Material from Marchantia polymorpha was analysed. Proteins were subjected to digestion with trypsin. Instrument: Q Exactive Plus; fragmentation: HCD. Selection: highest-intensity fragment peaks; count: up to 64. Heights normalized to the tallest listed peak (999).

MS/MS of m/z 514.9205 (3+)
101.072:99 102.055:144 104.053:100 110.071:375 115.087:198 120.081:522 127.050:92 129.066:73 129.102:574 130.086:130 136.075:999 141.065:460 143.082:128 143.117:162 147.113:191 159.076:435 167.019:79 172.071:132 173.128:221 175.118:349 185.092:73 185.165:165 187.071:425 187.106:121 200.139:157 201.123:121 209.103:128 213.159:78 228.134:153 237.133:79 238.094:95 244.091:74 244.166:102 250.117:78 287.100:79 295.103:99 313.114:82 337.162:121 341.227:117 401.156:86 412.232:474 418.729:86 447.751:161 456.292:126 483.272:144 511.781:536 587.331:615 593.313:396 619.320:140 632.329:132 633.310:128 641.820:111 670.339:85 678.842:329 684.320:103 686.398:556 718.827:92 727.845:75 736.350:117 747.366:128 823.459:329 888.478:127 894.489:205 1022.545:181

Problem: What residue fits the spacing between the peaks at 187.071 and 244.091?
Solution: Observed 57.020, residue mass 57.021, matched to glycine (G).

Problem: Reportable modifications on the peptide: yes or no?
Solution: None to report.

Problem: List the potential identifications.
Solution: ADGNYGAAHVMLRPA
Assignment confidence: secure, 99%

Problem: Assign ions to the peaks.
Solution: GA-28 internal at 101.07, imm M at 104.05, imm H at 110.07, AA-28 internal at 115.09, GA internal at 129.07, imm Y at 136.08, AA internal at 143.08, a2 at 159.08, GN internal at 172.07, b2 at 187.07, y2 at 187.11, AH internal at 209.10, HV internal at 237.13, b3 at 244.09, DGN internal at 287.10, GAAH internal at 337.16, y7^2+ at 412.23, y8^2+ at 447.75, y4 at 456.29, y9^2+ at 483.27, y10^2+ at 511.78, y5 at 587.33, y11^2+ at 593.31, y12-17^2+ at 641.82, y13-17^2+ at 670.34, y13^2+ at 678.84, y6 at 686.40, b14-17^2+ at 718.83, y14-17^2+ at 727.85, y14^2+ at 736.35, y7 at 823.46, y8 at 894.49, y10 at 1022.55

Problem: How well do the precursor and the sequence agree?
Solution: The theoretical value, m/z 514.9209, yields a relative error of -0.8 ppm.

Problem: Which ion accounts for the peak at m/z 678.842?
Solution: The ion y13^2+ accounts for m/z 678.842: the last 13 residues (GNYGAAHVMLRPA), charge 2+.

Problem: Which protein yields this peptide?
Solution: Small ribosomal subunit protein uS5c (AXG93_4346s1010, A0A176WU79), residues 230 to 244.